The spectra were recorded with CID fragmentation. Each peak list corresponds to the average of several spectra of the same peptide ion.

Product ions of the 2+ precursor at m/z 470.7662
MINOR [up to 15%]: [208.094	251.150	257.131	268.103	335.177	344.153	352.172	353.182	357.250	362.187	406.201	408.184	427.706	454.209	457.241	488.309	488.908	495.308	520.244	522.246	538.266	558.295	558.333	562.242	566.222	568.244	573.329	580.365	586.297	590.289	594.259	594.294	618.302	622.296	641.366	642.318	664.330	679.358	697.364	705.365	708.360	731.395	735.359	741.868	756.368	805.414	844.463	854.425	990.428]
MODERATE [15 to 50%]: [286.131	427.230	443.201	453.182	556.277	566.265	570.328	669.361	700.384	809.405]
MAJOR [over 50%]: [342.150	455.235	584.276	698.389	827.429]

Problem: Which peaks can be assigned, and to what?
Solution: 827.429: y7+, 584.276: b5+, 698.389: y6+, 455.235: int(GFHI), 342.150: int(GFH), 556.277: a5+, 669.361: a6+, 566.265: b5-H2O+, 809.405: y7-H2O+, 679.358: b6-H2O+, 357.250: y3+, 641.366: y5+, 697.364: b6+

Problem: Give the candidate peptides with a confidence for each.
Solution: IEGFHIPK - 99%

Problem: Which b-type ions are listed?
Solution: b5 and b6.

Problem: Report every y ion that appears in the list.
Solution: y3, y5, y6 and y7.

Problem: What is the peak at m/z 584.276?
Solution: The ion b5+ gives the peak at m/z 584.276; it corresponds to the first 5 residues (IEGFH), charge 1+.